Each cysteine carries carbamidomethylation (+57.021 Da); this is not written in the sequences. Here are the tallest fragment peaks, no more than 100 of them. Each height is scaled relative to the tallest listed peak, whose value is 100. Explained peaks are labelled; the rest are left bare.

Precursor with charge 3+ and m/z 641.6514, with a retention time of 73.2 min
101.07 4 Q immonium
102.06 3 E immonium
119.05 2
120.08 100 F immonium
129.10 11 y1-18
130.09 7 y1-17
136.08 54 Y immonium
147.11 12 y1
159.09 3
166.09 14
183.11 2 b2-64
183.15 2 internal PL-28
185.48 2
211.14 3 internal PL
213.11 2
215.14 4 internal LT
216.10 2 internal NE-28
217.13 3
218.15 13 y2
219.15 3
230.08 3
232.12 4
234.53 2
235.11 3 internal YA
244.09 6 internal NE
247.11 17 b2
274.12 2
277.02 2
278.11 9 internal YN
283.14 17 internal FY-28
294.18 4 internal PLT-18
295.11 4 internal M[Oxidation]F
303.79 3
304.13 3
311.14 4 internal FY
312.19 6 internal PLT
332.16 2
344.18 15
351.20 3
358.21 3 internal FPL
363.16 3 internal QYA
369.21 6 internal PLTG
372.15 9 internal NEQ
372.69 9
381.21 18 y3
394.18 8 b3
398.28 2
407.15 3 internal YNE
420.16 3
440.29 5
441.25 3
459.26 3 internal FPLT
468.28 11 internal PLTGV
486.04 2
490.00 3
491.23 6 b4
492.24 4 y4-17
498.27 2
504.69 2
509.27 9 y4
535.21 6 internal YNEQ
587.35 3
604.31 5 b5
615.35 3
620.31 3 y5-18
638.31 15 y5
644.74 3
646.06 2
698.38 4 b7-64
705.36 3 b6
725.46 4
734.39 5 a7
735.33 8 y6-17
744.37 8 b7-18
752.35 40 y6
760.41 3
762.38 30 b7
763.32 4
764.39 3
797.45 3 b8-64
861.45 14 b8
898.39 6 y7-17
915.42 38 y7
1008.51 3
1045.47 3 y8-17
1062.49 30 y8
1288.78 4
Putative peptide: VM[Oxidation]FPLTGVFYNEQYAK (confidence 99%)
Chemical formula: C91H131N19O25S; Error: +2.1 ppm; Share of listed intensity explained: 82%; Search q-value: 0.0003; Measured neutral mass: 1921.932 Da

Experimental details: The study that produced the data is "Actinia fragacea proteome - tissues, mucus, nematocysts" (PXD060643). Derived from Actinia fragacea. Experimental condition: material: nematocysts; extract: SDT buffer protein extract, trypsin digest. Digest: trypsin. The instrument used was Q Exactive HF.